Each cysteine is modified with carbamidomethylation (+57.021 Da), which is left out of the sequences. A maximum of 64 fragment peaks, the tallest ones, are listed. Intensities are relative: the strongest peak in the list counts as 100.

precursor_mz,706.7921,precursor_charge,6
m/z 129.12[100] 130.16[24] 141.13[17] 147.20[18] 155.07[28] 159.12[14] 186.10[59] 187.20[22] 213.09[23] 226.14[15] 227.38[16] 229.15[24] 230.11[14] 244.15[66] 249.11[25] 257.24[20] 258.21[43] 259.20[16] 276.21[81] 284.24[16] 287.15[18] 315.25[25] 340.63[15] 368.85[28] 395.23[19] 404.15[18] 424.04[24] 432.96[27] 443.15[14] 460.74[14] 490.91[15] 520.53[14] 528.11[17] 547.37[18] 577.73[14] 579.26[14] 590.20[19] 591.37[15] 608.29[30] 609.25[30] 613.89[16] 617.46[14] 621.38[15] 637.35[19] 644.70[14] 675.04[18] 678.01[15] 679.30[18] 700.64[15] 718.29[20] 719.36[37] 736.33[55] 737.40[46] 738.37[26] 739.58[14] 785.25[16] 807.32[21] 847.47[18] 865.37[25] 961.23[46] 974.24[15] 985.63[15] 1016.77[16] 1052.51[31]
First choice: unknown
Neutral mass: 4234.709 Da

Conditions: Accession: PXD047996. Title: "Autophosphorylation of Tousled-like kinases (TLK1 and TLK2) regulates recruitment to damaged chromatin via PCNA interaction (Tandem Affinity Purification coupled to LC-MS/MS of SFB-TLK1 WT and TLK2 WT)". The specimen is from Homo sapiens. The sample: strain: HEK293T; material: cell lysate, soluble fraction; genotype: overexpression of SFB-tagged TLK1 wild type; treatment: bait SFB-TLK1; time: 24 hours after transfection; medium: DMEM with 10% fetal bovine serum; extract: tandem affinity purification (streptavidin, S-protein). Analysis was carried out on Orbitrap Fusion. Low-resolution MS/MS; allow 0.5 m/z on fragment masses.